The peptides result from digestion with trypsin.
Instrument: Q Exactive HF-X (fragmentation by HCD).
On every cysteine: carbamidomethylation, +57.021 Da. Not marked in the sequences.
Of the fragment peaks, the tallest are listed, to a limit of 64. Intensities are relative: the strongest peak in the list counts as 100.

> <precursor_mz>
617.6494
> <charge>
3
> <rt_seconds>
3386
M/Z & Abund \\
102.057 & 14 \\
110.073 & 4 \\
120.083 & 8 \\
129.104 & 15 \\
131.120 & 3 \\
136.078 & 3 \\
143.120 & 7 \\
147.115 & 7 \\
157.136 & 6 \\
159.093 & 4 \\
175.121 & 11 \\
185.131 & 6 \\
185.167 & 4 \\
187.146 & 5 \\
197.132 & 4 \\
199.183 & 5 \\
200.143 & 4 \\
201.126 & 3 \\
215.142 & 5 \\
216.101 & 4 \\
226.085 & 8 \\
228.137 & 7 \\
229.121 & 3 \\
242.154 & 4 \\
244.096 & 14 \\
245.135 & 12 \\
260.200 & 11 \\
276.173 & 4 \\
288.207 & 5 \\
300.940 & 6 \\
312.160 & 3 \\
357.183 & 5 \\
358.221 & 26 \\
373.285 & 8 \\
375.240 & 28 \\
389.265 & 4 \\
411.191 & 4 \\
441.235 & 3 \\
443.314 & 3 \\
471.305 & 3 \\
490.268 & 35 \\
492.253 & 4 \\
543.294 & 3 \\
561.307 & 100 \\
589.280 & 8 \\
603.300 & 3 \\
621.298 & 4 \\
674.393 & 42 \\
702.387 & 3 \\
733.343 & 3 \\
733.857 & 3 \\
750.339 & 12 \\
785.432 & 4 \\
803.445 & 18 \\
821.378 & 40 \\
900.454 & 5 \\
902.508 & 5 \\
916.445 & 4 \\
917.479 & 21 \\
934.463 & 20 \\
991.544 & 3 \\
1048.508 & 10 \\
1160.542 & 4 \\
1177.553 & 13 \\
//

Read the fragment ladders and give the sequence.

Precursor m/z 617.6494 at 3+ works out to 1849.926 Da neutral mass.

Beginning at water plus a proton (19.018), read the y ions from the C-terminus:
y1 175.121: +156.103 = R
y2 288.207: +113.086 = L/I
y3 375.240: +87.033 = S
y4 490.268: +115.028 = D
y5 561.307: +71.039 = A
y6 674.393: +113.086 = L/I
y8 917.479: +243.086 = a gap, perhaps D + Q, or E + N, or G + W
Step from the final y ion to the whole peptide (MH+): 933.45 = an unassigned stretch

The b-ion series, read from the N-terminus, with a start of 1.007 (one proton):
b 492.253: +491.246 = an unassigned stretch
b 621.298: +129.045 = E
b 750.339: +129.041 = E
b 821.378: +71.039 = A
b 934.463: +113.085 = L/I
b 1048.508: +114.045 = N
b 1177.553: +129.045 = E

Partial sequence: [491.246]EEALNELADSLR. Mass does not tell L from I, so L stands for either.

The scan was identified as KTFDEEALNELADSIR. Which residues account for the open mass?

- KTFD: calculated 491.238, observed 491.246
The peptide's calculated mass is 1849.906 Da.

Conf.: 99%
Peaks accounted for:
ion	m/z
y1+	175.121
y2+	288.207
y3+	375.240
y4+	490.268
y5+	561.307
y6+	674.393
y8+	917.479
b4+	492.253
b5+	621.298
b6+	750.339
b7+	821.378
b7++	411.191
b8+	934.463
b9+	1048.508
b10+	1177.553
b10++	589.280
y5-H2O+	543.294
y7-H2O+	785.432
y8-NH3+	900.454
b8-H2O+	916.445
int(AL-CO)	157.136
int(AL)	185.131
int(LN-CO)	200.143
int(SI)	201.126
int(NE-CO)	216.101
int(NE-H2O)	226.085
int(LN)	228.137
int(NE)	244.096
int(LNE)	357.183
E immonium	102.057
F immonium	120.083